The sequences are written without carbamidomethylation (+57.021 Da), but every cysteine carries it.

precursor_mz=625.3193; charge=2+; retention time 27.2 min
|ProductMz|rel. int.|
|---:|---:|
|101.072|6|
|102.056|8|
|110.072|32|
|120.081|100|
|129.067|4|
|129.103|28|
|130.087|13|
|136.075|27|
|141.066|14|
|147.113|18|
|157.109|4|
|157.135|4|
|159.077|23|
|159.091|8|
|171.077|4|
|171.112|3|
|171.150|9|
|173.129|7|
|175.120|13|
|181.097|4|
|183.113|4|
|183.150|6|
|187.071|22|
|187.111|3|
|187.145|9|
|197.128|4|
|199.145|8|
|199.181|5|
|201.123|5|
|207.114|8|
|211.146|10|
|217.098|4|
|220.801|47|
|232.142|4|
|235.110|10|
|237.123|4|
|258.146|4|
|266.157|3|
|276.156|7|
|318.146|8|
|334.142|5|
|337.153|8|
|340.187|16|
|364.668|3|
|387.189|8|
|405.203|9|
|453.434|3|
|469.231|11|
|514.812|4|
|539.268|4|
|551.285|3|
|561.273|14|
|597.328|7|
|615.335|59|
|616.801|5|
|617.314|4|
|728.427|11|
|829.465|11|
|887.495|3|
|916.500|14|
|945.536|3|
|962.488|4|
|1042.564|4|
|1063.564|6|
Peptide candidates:
1) GEFSTLPLEEK, 99%
Formula: C56H88N12O20; Precursor error: +0.2 ppm; Explained intensity: 58%; Cleavages seen: 8 of 10; Organism: Plasmodium falciparum; Neutral mass: 1248.624 Da; Stretches of unproven order: G1-E2, P7-L8
Peak assignments: imm(E) 102.06, imm(F) 120.08, y1-H2O 129.10, y1-NH3 130.09, y1 147.11, a2 159.08, int(LP-CO) 183.15, b2 187.07, int(FS-CO) 207.11, int(LP) 211.15, int(FS-H2O) 217.10, int(FS) 235.11, y2-H2O 258.15, y2 276.16, b3 334.14, int(PLE) 340.19, y3-H2O 387.19, y3 405.20, int(PLEE) 469.23, y5-H2O 597.33, y5 615.34, precursor-NH3^2 616.80, y6 728.43, y7 829.47, y8 916.50, y9 1063.56

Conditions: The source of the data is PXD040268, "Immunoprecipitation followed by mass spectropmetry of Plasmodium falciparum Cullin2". organism=Plasmodium falciparum 3D7. The study identifies interaction partners of Plasmodium falciparum Cullin-2 by anti-HA immunoprecipitation and mass spectrometry. Parasites expressing HA-tagged Cullin-2 (cDDHA knock-in, kept on trimethoprim) were compared with wild-type parasite control immunoprecipitates in three experiments. Sample conditions: material: asexual blood-stage parasites (saponin-isolated); genotype: PfCullin-2-cDDHA knock-in (HA-tagged); treatment: bait PfCullin-2-HA; extract: anti-HA immunoprecipitate. Protease for the digest: trypsin. Spectra were recorded on Q Exactive HF using HCD fragmentation.